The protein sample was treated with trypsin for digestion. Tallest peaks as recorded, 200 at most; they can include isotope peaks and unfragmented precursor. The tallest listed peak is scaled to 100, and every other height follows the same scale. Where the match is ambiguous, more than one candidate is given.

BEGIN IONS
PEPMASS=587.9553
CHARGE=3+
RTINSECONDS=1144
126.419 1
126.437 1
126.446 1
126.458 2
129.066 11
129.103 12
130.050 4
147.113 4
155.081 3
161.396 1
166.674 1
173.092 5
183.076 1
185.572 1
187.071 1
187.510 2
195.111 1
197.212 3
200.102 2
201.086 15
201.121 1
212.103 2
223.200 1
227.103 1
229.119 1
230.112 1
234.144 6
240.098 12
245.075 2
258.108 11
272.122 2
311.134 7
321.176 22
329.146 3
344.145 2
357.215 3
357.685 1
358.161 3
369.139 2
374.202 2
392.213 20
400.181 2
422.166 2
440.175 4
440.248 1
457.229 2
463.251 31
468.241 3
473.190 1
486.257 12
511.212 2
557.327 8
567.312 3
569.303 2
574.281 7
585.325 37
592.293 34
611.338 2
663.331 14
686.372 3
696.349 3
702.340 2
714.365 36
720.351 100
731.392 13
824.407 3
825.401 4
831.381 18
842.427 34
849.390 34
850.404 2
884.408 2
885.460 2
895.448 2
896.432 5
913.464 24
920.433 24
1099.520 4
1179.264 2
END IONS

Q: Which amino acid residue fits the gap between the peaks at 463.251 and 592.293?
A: Observed difference: 129.042. Matching residue: glutamate (E). Residue mass: 129.043.

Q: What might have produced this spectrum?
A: KLDEVEQAEGAEAASSK, 99%

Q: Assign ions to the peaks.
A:
* 147.113 = y1
* 234.144 = y2
* 321.176 = y3
* 392.213 = y4
* 463.251 = y5
* 592.293 = y6
* 663.331 = y7
* 720.351 = y8
* 849.390 = y9
* 920.433 = y10
* 357.215 = b3
* 486.257 = b4
* 585.325 = b5
* 714.365 = b6
* 357.685 = b6^2
* 842.427 = b7
* 913.464 = b8
* 457.229 = b8^2
* 1099.520 = b10
* 129.103 = y1-H2O
* 374.202 = y4-H2O
* 574.281 = y6-H2O
* 702.340 = y8-H2O
* 831.381 = y9-H2O
* 468.241 = b4-H2O
* 567.312 = b5-H2O
* 696.349 = b6-H2O
* 824.407 = b7-H2O
* 825.401 = b7-NH3
* 895.448 = b8-H2O
* 896.432 = b8-NH3
* 557.327 = a5
* 686.372 = a6
* 129.066 = internal GA
* 173.092 = internal AE-CO
* 183.076 = internal AE-H2O
* 187.071 = internal EG
* 200.102 = internal QA
* 201.086 = internal AE
* 212.103 = internal AAS-H2O
* 229.119 = internal LD
* 230.112 = internal AAS
* 240.098 = internal EQ-H2O
* 245.075 = internal DE
* 258.108 = internal EQ
* 272.122 = internal AEA
* 311.134 = internal EQA-H2O
* 329.146 = internal EQA
* 344.145 = internal DEV
* 358.161 = internal LDE
* 473.190 = internal DEVE

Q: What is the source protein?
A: Histone acetyltransferase type B catalytic subunit (SMACR_08892, A0A8S9A613), residues 480 to 496.

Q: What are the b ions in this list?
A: b3, b4, b5, b6, b7, b8 and b10.

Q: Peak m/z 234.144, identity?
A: The identity of the m/z 234.144 peak is y2: the last 2 residues (SK), charge 1+.